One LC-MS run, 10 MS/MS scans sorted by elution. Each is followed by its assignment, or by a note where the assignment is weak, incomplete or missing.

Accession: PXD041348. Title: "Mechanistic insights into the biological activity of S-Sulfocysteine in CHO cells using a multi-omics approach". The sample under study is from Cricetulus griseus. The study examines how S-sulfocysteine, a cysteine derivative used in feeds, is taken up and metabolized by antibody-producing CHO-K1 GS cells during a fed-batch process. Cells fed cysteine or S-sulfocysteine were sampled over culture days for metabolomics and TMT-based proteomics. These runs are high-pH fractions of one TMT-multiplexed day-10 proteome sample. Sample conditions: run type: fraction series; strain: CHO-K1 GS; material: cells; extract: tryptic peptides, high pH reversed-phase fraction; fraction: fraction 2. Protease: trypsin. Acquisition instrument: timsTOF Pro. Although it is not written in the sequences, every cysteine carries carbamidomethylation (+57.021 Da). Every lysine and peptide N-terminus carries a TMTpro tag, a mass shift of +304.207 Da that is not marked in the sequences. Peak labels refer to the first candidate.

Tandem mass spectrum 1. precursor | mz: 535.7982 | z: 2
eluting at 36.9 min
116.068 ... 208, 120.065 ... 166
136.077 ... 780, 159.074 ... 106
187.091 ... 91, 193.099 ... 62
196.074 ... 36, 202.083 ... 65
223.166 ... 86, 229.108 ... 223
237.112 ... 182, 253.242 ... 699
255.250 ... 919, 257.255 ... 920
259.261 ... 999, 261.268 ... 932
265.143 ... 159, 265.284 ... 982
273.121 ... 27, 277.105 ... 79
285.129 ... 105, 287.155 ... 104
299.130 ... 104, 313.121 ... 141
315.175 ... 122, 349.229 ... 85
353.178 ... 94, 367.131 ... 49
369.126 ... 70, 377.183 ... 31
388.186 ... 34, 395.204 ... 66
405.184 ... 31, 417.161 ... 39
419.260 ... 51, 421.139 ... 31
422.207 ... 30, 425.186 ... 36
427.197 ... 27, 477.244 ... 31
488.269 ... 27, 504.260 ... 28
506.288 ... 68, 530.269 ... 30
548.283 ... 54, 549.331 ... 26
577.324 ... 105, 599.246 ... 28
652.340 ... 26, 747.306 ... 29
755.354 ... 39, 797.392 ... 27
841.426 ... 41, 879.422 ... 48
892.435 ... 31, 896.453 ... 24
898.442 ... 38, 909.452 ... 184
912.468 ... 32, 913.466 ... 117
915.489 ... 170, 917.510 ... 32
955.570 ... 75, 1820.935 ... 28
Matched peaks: 136.077 is imm. Y, 395.204 is y3, 419.260 is b1, 477.244 is y4-NH3, 506.288 is b2, 548.283 is y5-NH3, 549.331 is a3, 577.324 is b3, 652.340 is y6
Shortlist:
1. NSAVGYR, probability 0.90
Mods: only the fixed ones | Residues whose order the peaks leave open: G5-R7

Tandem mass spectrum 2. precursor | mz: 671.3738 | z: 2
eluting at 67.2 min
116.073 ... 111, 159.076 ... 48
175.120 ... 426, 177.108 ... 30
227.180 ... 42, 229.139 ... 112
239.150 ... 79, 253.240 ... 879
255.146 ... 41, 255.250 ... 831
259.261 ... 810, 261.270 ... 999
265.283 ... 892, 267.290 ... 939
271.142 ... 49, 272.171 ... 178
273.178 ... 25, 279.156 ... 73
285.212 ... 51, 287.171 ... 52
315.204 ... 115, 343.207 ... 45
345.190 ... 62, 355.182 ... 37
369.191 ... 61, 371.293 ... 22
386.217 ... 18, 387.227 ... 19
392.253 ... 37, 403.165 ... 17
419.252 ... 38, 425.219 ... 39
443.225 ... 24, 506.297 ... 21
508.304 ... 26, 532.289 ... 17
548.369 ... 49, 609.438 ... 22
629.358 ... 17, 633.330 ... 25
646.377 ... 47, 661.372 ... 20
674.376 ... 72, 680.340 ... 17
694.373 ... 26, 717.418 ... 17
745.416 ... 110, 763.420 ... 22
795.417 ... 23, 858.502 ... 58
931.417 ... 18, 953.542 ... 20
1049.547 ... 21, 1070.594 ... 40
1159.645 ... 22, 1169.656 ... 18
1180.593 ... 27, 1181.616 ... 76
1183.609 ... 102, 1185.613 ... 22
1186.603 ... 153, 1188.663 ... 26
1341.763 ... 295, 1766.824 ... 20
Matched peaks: 175.120 is y1, 255.146 is y2-NH3, 272.171 is y2, 369.191 is y3-H2O, 392.253 is b1, 506.297 is b3, 674.376 is b5, 745.416 is b6, 858.502 is b7, 1070.594 is b9
Shortlist:
1. SGGPAAIPDPR, probability 0.90
Mods: only the fixed ones | Residues whose order the peaks leave open: P4-A5, P8-D9

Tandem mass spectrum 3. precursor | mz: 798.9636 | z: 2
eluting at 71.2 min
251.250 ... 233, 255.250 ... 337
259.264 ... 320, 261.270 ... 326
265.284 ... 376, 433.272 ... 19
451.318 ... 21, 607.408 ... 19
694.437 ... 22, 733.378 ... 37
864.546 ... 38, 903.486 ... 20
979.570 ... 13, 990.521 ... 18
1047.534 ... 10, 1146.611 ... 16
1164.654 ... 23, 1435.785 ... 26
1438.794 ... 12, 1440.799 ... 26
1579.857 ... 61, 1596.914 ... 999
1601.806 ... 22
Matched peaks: 433.272 is b1, 451.318 is y1, 607.408 is y3, 694.437 is y4, 733.378 is b4, 864.546 is y6, 903.486 is b6, 979.570 is y7, 990.521 is b7, 1047.534 is b8, 1146.611 is b9, 1164.654 is y9, 1596.914 is p
Shortlist:
1. QGQDGLSGVK, probability 0.90
Mods: only the fixed ones | Residues whose order the peaks leave open: G2-Q3, G5-L6

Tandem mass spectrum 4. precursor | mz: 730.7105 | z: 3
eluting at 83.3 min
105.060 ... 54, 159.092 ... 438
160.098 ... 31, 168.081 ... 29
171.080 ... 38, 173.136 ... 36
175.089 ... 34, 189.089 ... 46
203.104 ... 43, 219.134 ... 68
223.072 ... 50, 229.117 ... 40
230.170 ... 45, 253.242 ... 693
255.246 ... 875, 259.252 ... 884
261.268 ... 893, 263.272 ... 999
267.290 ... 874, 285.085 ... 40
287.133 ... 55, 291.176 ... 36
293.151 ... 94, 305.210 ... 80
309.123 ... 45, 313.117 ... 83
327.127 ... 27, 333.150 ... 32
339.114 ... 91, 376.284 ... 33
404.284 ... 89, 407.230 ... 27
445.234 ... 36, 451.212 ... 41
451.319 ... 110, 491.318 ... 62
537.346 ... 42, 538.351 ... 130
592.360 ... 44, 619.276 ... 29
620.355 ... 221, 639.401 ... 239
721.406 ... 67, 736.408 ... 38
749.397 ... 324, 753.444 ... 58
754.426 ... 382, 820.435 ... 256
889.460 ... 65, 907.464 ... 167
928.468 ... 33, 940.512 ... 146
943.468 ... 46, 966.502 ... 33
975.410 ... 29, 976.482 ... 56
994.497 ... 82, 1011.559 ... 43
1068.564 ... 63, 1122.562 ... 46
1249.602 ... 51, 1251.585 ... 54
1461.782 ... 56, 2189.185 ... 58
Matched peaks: 159.092 is imm. W, 376.284 is a1, 404.284 is b1, 451.319 is y1, 491.318 is b2, 538.351 is y2, 592.360 is a3, 620.355 is b3, 639.401 is y3, 721.406 is a4, 736.408 is y4-H2O, 749.397 is b4, 754.426 is y4, 820.435 is b5, 889.460 is b6-H2O, 907.464 is b6, 940.512 is y5, 966.502 is a7, 976.482 is b7-H2O, 994.497 is b7, 1068.564 is y6, 1122.562 is b8
Shortlist:
1. VSEEASSQQWDTSK, probability 0.99
Mods: only the fixed ones | Residues whose order the peaks leave open: none

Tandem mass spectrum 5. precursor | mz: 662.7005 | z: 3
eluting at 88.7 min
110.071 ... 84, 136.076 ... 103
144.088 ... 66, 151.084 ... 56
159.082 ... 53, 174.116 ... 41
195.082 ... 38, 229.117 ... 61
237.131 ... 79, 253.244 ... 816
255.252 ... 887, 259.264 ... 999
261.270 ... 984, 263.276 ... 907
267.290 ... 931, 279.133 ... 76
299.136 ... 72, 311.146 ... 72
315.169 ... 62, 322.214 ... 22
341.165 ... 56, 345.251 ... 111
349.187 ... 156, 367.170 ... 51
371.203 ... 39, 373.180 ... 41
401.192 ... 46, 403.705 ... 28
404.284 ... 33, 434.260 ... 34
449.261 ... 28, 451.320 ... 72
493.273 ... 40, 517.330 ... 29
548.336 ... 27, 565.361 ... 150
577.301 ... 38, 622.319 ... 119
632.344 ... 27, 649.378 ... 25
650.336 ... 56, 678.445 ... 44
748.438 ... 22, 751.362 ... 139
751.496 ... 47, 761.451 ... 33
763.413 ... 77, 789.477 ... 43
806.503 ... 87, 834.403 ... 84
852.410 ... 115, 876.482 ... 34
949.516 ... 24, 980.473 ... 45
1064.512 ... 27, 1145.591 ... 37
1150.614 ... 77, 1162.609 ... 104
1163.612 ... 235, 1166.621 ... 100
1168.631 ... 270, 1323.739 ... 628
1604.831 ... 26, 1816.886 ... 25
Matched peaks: 451.320 is y1, 493.273 is b2, 548.336 is y2-NH3, 565.361 is y2, 622.319 is b3, 678.445 is y3, 751.362 is b4, 789.477 is y4-NH3, 806.503 is y4, 834.403 is b5-H2O, 852.410 is b5, 980.473 is b6
Shortlist:
1. GMEETQTVQLNK, probability 0.90
Mods: only the fixed ones | Residues whose order the peaks leave open: G1-M2, T7-V8
Likely interfering peptide: EESIVSSLR, charge 2, m/z 662.37; its peaks: 650.336 is b3, 761.451 is y7, 763.413 is b4, 949.516 is b6

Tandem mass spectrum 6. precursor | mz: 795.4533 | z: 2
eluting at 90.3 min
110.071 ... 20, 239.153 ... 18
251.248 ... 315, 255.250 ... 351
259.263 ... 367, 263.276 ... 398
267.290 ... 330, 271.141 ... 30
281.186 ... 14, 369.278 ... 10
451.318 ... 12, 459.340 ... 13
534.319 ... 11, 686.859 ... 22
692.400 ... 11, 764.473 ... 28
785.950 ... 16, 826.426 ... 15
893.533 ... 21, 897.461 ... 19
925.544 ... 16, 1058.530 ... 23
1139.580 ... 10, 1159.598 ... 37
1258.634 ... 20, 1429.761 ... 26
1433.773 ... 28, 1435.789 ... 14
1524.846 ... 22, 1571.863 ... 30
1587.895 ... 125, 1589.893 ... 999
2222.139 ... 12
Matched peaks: 451.318 is y1, 534.319 is b3, 764.473 is y4, 826.426 is b5, 893.533 is y5, 897.461 is b6, 1139.580 is b8, 1589.893 is p
Shortlist:
1. ASAYEALEK, probability 0.90
Mods: only the fixed ones | Residues whose order the peaks leave open: A1-A3, L7-E8

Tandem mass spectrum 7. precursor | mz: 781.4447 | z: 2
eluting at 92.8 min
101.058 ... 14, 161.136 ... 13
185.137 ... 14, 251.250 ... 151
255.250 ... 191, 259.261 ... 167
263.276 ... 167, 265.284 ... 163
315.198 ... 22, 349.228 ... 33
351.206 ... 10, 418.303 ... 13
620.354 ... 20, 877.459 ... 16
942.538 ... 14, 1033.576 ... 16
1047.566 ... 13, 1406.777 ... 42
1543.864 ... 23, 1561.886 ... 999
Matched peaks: 418.303 is b1, 620.354 is b3, 877.459 is b5, 942.538 is y8, 1047.566 is b7, 1561.886 is p
Shortlist:
1. LSDEQVALVQR, probability 0.90
Mods: only the fixed ones | Residues whose order the peaks leave open: S2-D3, E4-Q5, V6-A7, L8-R11

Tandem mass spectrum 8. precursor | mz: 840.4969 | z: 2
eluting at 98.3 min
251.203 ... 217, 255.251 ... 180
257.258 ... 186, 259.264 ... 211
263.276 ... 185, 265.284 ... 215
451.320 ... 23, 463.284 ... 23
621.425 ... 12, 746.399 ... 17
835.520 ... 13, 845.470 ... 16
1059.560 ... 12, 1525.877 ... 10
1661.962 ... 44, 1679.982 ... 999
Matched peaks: 451.320 is y1, 463.284 is b2, 621.425 is y3, 746.399 is b5, 835.520 is y5, 845.470 is b6, 1059.560 is b8, 1679.982 is p
Shortlist:
1. ASPGEVVDAVK, probability 0.90
Mods: only the fixed ones | Residues whose order the peaks leave open: A1-S2, P3-E5, V7-D8, A9-V10

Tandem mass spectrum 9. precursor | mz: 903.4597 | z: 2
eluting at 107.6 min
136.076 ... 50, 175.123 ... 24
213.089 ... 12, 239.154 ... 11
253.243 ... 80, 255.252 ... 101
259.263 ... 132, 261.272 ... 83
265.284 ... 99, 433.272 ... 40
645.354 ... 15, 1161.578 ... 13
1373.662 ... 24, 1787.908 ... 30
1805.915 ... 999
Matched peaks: 136.076 is imm. Y, 433.272 is b1, 645.354 is b3, 1161.578 is y9, 1373.662 is y11, 1805.915 is p
Shortlist:
1. QPDFQQYSGYLR, probability 0.60
2. none of these, probability 0.40

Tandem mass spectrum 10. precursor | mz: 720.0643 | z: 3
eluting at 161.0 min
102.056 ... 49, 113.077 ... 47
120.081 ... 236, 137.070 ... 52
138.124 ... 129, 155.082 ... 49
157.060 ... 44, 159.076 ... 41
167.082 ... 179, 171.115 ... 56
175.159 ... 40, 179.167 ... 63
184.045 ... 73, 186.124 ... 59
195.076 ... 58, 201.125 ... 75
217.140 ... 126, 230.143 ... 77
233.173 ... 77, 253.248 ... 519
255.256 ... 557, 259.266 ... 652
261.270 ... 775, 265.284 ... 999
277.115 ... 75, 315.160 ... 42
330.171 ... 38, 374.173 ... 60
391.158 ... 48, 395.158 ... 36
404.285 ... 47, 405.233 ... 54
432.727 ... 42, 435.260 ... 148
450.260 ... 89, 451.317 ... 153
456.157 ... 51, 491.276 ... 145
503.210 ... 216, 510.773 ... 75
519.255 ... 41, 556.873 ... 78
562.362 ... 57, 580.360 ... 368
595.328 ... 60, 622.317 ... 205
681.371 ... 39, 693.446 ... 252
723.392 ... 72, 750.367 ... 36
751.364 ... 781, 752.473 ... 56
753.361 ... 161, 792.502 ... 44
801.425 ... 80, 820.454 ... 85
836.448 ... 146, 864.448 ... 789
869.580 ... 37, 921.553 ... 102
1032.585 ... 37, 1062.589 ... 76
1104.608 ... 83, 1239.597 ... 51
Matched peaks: 102.056 is imm. E, 120.081 is imm. F, 374.173 is internal MEI, 451.317 is y1, 491.276 is b2, 503.210 is internal PFEE, 580.360 is y2, 622.317 is b3, 693.446 is y3, 751.364 is b4, 792.502 is y4, 836.448 is a5, 864.448 is b5, 921.553 is y5, 1032.585 is y6-H2O
Shortlist:
1. ADMEIPFEEVLEK, probability 0.90
Mods: only the fixed ones | Residues whose order the peaks leave open: A1-D2, P6-E8